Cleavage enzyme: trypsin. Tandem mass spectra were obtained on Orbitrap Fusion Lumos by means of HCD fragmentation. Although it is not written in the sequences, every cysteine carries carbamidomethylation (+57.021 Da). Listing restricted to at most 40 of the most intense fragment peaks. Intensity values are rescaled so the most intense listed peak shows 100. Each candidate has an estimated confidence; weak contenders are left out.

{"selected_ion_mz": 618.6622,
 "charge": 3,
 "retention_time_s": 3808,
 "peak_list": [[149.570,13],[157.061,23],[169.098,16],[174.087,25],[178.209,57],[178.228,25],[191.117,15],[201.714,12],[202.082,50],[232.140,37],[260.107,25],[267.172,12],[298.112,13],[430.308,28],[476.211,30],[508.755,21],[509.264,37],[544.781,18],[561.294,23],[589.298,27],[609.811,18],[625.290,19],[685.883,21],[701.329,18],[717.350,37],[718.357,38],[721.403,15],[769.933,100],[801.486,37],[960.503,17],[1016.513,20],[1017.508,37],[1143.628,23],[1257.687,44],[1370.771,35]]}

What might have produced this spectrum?
NSNPALNDNLEK[+114.0429]GLLK
Estimated probability: 90%
Could also be: NSNPALNDNLEKGLLK[+114.0429], probability 10%

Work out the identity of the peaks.
| m/z | ion |
|---|---|
| 174.087 | a2 |
| 202.082 | b2 |
| 298.112 | b3-H2O |
| 430.308 | y4 |
| 685.883 | y11(2+) |
| 721.403 | y12(2+) |
| 769.933 | y13(2+) |
| 801.486 | y6 |
| 1143.628 | y9 |
| 1257.687 | y10 |
| 1370.771 | y11 |

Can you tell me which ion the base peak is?
The ion at m/z 769.933 is y13(2+), corresponding to the last 13 residues (PALNDNLEKGLLK), charge 2+.

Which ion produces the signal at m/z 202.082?
That's b2 at m/z 202.082, in other words the first 2 residues (NS), charge 1+.

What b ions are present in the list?
b2.